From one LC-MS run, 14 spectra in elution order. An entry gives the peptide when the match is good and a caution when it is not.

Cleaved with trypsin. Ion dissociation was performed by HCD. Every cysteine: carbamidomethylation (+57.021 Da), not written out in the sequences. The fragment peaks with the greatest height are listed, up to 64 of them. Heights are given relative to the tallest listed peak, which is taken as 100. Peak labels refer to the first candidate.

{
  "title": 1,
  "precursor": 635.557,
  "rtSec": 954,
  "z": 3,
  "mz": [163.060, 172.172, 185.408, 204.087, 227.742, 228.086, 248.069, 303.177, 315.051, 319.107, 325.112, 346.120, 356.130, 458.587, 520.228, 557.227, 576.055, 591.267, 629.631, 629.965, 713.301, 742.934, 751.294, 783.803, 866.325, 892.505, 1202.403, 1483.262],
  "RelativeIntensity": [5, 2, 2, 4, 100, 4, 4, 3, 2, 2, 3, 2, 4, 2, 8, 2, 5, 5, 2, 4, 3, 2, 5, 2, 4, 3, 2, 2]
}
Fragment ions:
  248.07 b2
  303.18 y2
  319.11 b3
  520.23 y4
  591.27 y5
  751.29 y6
  866.33 y7
Proposed peptide: CSASCQCGQDCAGCQR - 90%

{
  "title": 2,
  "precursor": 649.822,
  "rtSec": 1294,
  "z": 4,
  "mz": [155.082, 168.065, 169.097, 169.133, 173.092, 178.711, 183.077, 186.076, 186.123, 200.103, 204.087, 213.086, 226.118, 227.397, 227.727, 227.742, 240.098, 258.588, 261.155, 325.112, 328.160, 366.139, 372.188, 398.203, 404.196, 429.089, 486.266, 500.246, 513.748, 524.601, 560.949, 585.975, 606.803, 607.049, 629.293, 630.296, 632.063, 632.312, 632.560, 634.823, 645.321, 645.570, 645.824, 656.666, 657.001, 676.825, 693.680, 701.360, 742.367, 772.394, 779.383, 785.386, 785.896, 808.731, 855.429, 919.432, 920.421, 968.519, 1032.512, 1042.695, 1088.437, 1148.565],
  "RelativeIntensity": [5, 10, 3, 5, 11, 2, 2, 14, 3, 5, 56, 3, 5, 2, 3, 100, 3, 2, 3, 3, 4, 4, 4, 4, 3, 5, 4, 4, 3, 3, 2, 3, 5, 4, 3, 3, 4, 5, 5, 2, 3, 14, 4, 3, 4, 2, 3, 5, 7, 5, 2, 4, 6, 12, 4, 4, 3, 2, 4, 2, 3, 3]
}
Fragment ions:
  155.08 b2-H2O
  173.09 b2
  226.12 b3-H2O
  328.16 internal AQQ
  372.19 b4
  398.20 internal PDGK
  486.27 y4
  500.25 b5
  513.75 b10++
  585.98 y17+++
  606.80 y23++++
  607.05 y23++++ iso1
  629.29 b6
  632.06 y24++++
  632.31 y24++++ iso1
  632.56 y24++++ iso2
  645.32 p-H2O++++
  645.57 p-NH3++++
  645.82 p-NH3++++ iso1
  656.67 y19+++
  657.00 y19+++ iso1
  701.36 y6
  742.37 y21+++
  772.39 y7
  785.90 y15++
  808.73 y23+++
  855.43 y8-CH4SO
  919.43 y8
  968.52 y9-CH4SO
  1032.51 y9
Proposed peptide: ATAQQEPDGKPASSPVIM[Oxidation]ASQTTHK - 90%

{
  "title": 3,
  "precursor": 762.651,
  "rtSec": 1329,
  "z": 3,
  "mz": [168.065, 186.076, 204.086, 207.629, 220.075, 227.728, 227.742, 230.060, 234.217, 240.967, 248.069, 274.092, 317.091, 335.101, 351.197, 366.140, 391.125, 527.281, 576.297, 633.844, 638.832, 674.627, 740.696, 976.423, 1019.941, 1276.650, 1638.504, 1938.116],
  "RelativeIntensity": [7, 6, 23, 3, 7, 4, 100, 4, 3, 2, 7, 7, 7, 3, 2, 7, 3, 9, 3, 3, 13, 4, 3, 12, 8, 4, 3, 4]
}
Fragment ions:
  220.08 a2
  230.06 b2-H2O
  248.07 b2
  317.09 b3-H2O
  335.10 b3
  527.28 y5
  976.42 y19++
  1019.94 y20++
Proposed peptide: CSSPVDMDHSNAEGGQSPGPEK - 60%

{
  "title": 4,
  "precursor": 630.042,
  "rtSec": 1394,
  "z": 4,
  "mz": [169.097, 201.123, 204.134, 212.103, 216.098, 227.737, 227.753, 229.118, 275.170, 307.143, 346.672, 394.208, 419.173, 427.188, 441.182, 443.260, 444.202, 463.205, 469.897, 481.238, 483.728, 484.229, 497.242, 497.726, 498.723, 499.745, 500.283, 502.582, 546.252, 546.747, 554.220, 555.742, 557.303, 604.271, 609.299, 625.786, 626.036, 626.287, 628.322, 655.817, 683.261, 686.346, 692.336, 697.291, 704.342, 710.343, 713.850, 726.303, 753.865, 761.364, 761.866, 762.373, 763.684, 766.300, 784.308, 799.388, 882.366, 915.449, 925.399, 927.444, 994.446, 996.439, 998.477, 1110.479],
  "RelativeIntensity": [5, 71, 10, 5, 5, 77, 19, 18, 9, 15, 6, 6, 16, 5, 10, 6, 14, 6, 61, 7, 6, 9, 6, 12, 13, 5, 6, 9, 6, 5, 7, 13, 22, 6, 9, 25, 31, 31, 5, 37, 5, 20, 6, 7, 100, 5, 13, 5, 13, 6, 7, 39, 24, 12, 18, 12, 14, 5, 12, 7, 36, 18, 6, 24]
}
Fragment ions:
  201.12 a2
  212.10 internal NP
  216.10 internal SGA
  229.12 b2
  307.14 y2
  444.20 y3
  463.21 b9++
  469.90 y15+++
  481.24 internal PPSGAA
  498.72 b10++
  499.75 y10++
  555.74 b11++
  604.27 b12++
  625.79 p-NH3++++
  626.04 p-NH3++++ iso1
  626.29 p-NH3++++ iso2
  628.32 y5
  655.82 y14++
  704.34 y15++
  726.30 b7
  761.36 y16++
  761.87 y16++ iso1
  763.68 y24+++
  799.39 y7
  925.40 b9
  927.44 y9
  996.44 b10
  998.48 y10
  1110.48 b11
Proposed peptide: DLSEGHSAQANPPSGAAGAGNALHCK - 90%
Further peaks fit a co-eluting peptide: TEGHEETPLPPAQSQTQEGGPAAGK/4 at m/z 630.05, with y2 204.13, y3 275.17, y5 443.26, y6 500.28, b5 554.22, y7 557.30, b6 683.26, y8 686.35, b7 784.31, y10 915.45, b9 994.45

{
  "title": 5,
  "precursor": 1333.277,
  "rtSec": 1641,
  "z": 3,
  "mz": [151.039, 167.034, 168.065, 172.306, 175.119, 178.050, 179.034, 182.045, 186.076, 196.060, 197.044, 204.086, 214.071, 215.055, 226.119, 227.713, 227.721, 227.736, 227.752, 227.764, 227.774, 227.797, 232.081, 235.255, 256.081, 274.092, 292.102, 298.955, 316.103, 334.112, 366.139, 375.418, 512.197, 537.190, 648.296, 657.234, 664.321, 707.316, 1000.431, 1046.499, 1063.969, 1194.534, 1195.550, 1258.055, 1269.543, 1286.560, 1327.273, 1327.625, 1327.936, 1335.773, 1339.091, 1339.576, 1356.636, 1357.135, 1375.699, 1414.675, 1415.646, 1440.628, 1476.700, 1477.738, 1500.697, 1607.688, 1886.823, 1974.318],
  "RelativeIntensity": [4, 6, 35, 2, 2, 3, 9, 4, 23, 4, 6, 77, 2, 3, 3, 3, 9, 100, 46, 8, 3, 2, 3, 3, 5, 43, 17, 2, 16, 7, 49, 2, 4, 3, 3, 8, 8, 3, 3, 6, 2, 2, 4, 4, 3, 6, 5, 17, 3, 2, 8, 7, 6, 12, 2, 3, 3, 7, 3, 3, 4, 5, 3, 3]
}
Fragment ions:
  664.32 y12++
  707.32 y6
  1000.43 b9
  1046.50 y9
  1194.53 y22++
  1269.54 b12-NH3
  1286.56 b12
  1327.27 p-H2O+++
  1327.63 y12
  1356.64 y25++
  1357.14 y25++ iso1
  1414.68 y13
Proposed peptide: NIQQDNSEAGTQPQVQTDGQQTSQSPPSPELTSEENK - 60%

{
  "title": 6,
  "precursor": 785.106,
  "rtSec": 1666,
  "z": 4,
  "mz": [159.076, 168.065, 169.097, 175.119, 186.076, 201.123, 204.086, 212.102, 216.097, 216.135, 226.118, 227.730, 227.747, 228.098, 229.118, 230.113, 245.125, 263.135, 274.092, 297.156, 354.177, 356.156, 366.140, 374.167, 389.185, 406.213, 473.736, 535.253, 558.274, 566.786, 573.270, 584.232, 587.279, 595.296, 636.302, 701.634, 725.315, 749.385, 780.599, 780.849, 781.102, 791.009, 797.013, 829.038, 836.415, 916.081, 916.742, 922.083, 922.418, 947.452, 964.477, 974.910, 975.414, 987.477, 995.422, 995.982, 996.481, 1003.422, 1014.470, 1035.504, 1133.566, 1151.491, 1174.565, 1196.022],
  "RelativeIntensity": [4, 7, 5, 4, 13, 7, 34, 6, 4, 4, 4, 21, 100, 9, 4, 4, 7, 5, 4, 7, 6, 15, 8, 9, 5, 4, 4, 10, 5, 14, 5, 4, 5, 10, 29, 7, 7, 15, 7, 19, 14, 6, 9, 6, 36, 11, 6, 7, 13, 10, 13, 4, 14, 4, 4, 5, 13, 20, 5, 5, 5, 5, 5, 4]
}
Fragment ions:
  226.12 internal GPA
  228.10 b3-H2O
  297.16 internal PAQ
  354.18 internal GPAQ
  356.16 b4-H2O
  374.17 b4
  389.19 y3-NH3
  406.21 y3
  473.74 y8-H2O++
  535.25 y4
  558.27 y10-NH3++
  566.79 y10++
  595.30 y11++
  636.30 y5
  749.39 y6
  780.60 p-H2O++++
  780.85 p-NH3++++
  781.10 p-NH3++++ iso1
  836.42 y7
  922.08 y27+++
  922.42 y27+++ iso1
  947.45 y8-NH3
  964.48 y8
  974.91 b20++
  1003.42 b21++
  1035.50 y9
  1151.49 b24++
Proposed peptide: SGTQPSSCSSEVSKPDGAGEGPAQSLTEQMK - 90%

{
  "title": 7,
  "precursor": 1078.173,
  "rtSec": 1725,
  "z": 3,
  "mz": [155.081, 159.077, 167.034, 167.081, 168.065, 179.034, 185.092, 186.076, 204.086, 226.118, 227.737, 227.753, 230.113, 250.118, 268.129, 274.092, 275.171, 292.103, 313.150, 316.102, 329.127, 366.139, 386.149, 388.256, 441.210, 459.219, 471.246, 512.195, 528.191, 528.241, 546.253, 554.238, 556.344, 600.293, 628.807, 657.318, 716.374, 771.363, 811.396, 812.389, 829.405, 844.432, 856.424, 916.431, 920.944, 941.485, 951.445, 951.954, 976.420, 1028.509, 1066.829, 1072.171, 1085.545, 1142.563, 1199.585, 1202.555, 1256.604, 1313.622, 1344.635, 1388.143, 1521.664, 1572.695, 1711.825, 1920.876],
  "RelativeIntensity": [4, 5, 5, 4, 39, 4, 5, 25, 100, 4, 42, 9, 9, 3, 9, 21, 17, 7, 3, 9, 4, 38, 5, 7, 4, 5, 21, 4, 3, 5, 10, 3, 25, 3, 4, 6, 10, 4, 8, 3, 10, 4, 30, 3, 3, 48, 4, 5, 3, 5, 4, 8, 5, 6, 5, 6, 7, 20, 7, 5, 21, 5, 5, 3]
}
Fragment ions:
  441.21 internal PAQGS
  471.25 y9++
  600.29 y11++
  716.37 y7
  844.43 y8
  856.42 y16++
  941.49 y9
  1072.17 p-H2O+++
  1199.59 y11
  1521.66 b14
  1711.83 y16
Proposed peptide: [Acetyl]-MPSPQTDTPGPELQSPKEAEEPQTPAQGSR - 60%

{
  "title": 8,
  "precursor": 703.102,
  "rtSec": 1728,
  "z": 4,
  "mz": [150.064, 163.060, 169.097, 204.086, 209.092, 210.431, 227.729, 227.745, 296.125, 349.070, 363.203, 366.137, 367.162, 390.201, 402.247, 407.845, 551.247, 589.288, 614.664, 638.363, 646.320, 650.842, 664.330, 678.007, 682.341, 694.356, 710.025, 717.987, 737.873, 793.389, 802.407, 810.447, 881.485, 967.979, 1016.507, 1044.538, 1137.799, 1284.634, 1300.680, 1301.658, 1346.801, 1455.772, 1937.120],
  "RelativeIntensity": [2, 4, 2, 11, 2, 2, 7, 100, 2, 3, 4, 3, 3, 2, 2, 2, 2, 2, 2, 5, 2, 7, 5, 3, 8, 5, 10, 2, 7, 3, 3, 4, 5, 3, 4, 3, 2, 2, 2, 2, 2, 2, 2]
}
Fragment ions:
  209.09 b2-H2O
  296.13 b3-H2O
  363.20 internal PPPA
  367.16 b4-H2O
  551.25 b6-H2O
  589.29 y18+++
  638.36 y6
  650.84 y14++
  664.33 b7-H2O
  682.34 b7
  694.36 y15++
  710.03 y22+++
  737.87 y16++
  793.39 y17-NH3++
  810.45 y8
  881.49 y9
  1044.54 b11
  1300.68 y14
Proposed peptide: EPSAPSIPPPAYQSSPAGGHATAPTPAPR - 90%

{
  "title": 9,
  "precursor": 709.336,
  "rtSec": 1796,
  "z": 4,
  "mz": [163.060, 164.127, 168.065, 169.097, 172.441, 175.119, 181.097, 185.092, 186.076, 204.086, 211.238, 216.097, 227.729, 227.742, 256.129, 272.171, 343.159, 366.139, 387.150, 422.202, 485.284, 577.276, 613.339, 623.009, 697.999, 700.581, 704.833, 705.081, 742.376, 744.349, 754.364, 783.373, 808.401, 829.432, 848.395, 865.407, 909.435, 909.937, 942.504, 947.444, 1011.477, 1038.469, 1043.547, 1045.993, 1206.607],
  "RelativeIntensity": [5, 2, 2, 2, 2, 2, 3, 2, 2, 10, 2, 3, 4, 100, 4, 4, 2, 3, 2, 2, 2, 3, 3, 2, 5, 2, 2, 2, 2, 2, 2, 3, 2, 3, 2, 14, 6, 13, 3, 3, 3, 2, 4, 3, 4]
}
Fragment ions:
  175.12 y1
  256.13 b3-H2O
  272.17 y2
  343.16 b4-H2O
  387.15 internal PSDS
  485.28 y4
  577.28 y15+++
  613.34 y5
  704.83 p-H2O++++
  705.08 p-NH3++++
  742.38 y6
  744.35 b8
  865.41 y15++
  942.50 y8
  1038.47 b20-NH3++
  1043.55 y9
  1045.99 y18++
  1206.61 y10
Proposed peptide: SSVSQSPAPTYPSDSHYTSLEQNVPR - 90%

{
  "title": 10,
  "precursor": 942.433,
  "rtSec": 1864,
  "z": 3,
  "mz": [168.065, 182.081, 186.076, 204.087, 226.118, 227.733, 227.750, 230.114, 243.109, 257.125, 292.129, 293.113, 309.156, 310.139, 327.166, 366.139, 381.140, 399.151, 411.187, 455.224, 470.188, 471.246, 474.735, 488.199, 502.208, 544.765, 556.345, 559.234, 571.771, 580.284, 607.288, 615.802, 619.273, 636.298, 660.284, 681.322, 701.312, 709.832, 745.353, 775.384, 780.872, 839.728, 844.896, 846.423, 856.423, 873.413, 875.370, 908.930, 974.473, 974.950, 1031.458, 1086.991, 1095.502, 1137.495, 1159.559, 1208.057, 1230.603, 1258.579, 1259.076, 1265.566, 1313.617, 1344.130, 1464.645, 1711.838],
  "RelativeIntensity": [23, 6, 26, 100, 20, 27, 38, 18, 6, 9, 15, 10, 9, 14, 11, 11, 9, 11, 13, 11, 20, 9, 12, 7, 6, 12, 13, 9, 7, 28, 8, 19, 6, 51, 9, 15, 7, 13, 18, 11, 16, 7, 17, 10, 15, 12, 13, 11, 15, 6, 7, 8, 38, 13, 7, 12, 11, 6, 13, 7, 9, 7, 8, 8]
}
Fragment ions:
  186.08 b3-NH3++
  681.32 b12++
  780.87 b14++
  974.95 b18-H2O++
  1265.57 y11
  1464.65 y13
Proposed peptide: ARCVAESTAVCRAQGDPHYTTFDGR - 60%

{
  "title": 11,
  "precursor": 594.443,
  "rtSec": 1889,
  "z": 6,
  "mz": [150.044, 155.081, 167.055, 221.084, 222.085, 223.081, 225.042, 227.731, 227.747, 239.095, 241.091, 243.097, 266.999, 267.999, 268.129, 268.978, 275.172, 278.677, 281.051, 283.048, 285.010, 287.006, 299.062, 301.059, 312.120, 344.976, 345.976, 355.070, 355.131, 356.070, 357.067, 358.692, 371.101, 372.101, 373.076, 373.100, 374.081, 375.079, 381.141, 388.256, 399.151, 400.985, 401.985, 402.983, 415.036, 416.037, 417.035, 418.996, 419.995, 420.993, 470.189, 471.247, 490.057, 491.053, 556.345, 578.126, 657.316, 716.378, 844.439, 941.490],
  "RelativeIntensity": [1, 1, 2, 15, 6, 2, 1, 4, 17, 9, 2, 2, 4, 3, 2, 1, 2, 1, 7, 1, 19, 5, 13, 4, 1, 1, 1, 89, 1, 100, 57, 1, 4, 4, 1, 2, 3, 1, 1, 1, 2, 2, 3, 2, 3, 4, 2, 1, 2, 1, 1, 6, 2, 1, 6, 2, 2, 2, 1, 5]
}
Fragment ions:
  243.10 b2
  275.17 y3
  278.68 y6++
  312.12 b3-H2O
  358.69 y7++
  388.26 y4
  399.15 b4-H2O
  470.19 b5-H2O
  471.25 y10++
  556.35 y6
  657.32 y16++
  716.38 y7
  844.44 y9
  941.49 y10
Proposed peptide: [Acetyl]-AESSAATQSPSVSSSSSGAEPSTLGGGGGSPGACPALGAK - 60%

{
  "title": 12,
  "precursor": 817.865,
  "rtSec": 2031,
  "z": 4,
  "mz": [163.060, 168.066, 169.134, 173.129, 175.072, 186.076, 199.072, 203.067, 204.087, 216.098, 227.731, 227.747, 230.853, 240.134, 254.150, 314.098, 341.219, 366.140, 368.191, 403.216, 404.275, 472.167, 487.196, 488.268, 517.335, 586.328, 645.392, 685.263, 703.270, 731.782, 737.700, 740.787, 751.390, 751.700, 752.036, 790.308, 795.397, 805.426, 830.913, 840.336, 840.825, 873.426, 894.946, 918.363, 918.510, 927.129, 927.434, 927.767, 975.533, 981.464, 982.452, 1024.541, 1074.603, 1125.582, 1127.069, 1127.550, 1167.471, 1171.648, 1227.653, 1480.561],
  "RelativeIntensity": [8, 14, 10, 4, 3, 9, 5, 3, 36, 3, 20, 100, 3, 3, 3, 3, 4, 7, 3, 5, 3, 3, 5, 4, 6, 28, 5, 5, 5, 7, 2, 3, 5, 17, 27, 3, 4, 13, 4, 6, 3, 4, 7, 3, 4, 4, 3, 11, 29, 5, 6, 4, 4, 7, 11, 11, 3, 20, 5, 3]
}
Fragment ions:
  199.07 b2-H2O
  254.15 internal PVG
  403.22 y7++
  487.20 internal PCTQ
  488.27 y9++
  517.34 y5
  586.33 y11++
  645.39 y6
  685.26 b6-H2O
  703.27 b6
  790.31 b7
  795.40 y15++
  805.43 y7
  830.91 y16++
  894.95 y17++
  918.36 b8
  918.51 y8
  975.53 y9
  1074.60 y10
  1171.65 y11
  1480.56 b13
Proposed peptide: ESPCTQSQDSCSLQASDSEPVGLCQGSLIK - 90%

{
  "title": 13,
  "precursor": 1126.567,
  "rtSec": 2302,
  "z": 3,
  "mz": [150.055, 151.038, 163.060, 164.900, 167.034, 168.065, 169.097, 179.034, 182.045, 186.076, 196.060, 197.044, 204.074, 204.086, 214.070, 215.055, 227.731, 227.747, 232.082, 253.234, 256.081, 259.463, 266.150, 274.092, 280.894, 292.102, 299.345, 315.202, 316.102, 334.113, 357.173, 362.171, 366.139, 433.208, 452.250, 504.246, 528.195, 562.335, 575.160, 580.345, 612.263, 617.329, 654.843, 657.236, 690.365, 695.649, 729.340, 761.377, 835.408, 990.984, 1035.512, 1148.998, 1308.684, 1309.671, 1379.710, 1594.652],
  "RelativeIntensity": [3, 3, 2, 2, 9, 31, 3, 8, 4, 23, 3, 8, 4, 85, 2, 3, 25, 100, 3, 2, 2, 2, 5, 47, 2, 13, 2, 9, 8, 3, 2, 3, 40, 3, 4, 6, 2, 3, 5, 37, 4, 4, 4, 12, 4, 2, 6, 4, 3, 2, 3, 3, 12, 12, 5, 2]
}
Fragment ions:
  315.20 y3
  362.17 b3
  433.21 b4
  504.25 b5
  580.35 y6
  617.33 b6
  654.84 y14++
  690.37 y15++
  761.38 b8
  1308.68 y14
  1379.71 y15
Proposed peptide: DVFAALGSPAPATGASGQASELAPSTADSAVPPAPAK - 90%

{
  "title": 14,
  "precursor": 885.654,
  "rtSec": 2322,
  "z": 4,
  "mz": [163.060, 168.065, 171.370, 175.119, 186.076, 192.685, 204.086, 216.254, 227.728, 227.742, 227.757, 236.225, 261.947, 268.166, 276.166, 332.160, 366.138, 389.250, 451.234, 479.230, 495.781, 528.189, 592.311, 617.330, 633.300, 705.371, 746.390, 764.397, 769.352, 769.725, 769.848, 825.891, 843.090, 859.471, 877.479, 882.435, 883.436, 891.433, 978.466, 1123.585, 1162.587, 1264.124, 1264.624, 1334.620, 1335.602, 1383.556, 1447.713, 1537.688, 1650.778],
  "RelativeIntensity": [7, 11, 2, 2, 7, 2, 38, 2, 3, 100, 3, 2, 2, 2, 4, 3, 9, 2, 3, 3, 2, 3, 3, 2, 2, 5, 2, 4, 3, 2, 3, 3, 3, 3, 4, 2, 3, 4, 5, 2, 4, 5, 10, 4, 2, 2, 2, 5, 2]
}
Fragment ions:
  175.12 y1
  276.17 y2
  769.35 b14++
  769.85 b14++ iso1
  825.89 b15++
  1537.69 b14
  1650.78 b15
Proposed peptide: TASM[Oxidation]AHFVQGTSRM[Oxidation]IAAESSTEHKECAEPSTR - 60%